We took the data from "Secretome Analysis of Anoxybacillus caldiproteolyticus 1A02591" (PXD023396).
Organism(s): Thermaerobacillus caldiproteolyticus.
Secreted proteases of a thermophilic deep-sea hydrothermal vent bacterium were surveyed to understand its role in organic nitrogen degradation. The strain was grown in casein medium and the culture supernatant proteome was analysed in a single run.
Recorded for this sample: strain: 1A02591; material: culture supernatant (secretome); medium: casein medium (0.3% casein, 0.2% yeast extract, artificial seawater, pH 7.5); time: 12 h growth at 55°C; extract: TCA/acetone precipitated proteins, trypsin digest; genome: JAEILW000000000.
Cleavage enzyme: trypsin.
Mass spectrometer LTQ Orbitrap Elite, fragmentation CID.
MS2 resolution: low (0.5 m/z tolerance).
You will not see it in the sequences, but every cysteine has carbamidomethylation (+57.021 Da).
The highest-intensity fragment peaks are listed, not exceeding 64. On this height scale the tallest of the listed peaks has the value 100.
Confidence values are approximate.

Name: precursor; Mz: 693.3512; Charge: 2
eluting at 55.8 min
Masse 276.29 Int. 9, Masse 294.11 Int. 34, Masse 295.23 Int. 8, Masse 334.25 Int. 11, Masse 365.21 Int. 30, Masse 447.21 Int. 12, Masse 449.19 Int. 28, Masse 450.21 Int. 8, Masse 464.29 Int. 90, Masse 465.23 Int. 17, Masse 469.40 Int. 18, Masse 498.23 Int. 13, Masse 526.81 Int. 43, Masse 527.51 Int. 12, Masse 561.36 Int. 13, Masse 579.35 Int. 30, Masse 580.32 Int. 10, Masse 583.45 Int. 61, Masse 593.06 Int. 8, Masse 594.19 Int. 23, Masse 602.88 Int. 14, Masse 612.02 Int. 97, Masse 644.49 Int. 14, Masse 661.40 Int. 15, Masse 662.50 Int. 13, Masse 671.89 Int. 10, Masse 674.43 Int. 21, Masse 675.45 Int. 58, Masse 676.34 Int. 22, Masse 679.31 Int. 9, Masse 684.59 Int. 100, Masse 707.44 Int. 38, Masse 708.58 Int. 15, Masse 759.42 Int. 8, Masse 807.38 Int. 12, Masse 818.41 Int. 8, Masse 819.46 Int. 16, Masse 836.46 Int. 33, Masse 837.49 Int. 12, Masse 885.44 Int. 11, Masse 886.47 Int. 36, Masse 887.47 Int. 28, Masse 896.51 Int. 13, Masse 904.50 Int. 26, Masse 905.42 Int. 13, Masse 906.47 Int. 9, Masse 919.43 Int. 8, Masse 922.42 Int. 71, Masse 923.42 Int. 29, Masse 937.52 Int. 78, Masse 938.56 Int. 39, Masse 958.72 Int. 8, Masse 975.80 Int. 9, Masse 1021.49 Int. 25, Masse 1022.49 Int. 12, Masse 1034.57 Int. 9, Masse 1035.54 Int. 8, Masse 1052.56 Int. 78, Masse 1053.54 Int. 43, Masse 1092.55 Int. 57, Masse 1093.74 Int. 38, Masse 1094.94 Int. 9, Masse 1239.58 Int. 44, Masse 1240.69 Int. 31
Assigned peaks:
294.11	y2
334.25	b3
365.21	y3
447.21	y4-NH3
449.19	b4
450.21	b4 iso1
464.29	y4
465.23	y4 iso1
469.40	y8(2+)
526.81	y9(2+)
561.36	y5-H2O
579.35	y5
580.32	y5 iso1
583.45	y10(2+)
612.02	y11(2+)
679.31	b6
684.59	precursor-H2O(2+)
707.44	y6
708.58	y6 iso1
807.38	b7
818.41	y7-H2O
819.46	y7-NH3
836.46	y7
837.49	y7 iso1
904.50	b8-H2O
922.42	b8
923.42	b8 iso1
937.52	y8
938.56	y8 iso1
1021.49	b9
1022.49	b9 iso1
1034.57	y9-H2O
1052.56	y9
1053.54	y9 iso1
1092.55	b10
1093.74	b10 iso1
1239.58	b11
1240.69	b11 iso1
Top candidate: YGIDTEKDVAFK
How sure: 99%
Other candidates: none
Elemental formula: C63H96N14O21 | Theoretical neutral mass: 1384.6874 Da | Mass error: +0.3 ppm | Matched intensity: 77% | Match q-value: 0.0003 | Protein match: Alanine--tRNA ligase (alaS, A0A7W0BYM3) | Taxon: Thermaerobacillus caldiproteolyticus | Measured neutral mass: 1384.688 Da | Order not fixed by the main ion series: none